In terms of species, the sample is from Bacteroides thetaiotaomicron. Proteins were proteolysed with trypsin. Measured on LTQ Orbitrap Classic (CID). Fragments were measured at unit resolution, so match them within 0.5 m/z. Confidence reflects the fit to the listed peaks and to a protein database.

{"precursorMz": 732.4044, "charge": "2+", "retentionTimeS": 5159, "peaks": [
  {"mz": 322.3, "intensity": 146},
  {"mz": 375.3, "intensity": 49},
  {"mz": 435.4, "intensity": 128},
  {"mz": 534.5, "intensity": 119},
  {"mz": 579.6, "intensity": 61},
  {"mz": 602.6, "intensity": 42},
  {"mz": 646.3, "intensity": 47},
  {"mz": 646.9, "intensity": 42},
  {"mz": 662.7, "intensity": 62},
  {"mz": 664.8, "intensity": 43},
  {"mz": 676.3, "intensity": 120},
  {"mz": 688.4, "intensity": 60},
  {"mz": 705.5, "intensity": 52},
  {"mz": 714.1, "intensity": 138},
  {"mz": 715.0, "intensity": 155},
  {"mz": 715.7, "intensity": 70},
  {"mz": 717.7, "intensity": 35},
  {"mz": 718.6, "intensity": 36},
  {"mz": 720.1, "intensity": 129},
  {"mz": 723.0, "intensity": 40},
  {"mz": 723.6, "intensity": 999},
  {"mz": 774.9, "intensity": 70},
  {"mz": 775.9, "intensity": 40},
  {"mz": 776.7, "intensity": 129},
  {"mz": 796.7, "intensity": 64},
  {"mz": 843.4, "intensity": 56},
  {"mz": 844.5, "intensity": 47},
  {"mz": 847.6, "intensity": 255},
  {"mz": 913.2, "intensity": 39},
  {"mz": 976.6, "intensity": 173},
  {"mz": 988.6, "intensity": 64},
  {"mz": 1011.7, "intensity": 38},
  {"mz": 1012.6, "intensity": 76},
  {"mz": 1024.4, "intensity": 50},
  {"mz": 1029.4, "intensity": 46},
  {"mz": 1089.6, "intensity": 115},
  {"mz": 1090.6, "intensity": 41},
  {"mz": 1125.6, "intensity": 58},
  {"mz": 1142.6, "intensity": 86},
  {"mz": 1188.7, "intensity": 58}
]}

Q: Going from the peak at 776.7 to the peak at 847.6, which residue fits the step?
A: The spacing of 70.9 matches alanine (A), whose residue mass is 71.0.

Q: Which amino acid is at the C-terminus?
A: Arginine (R).

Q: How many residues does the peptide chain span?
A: The peptide has 12 residues.

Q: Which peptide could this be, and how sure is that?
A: QFVLEANQVIFR
Certainty: very high, 99%

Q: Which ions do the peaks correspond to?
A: y2 (322.3); b3 (375.3); y3 (435.4); y4 (534.5); b6 (688.4); precursor-H2O^2 (723.6); y6 (776.7); y7 (847.6); y8 (976.6); b9-H2O (1011.7); b9-NH3 (1012.6); y9 (1089.6); y9+i (1090.6); b10-NH3 (1125.6); b10 (1142.6); y10 (1188.7)

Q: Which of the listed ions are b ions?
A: b3, b6 and b10.

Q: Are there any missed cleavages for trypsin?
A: Zero missed sites.

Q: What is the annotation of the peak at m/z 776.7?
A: At m/z 776.7 the ion is y6, which denotes the last 6 residues (NQVIFR), charge 1+.

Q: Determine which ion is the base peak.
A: m/z 723.6, ion precursor-H2O^2, the whole peptide after loss of water.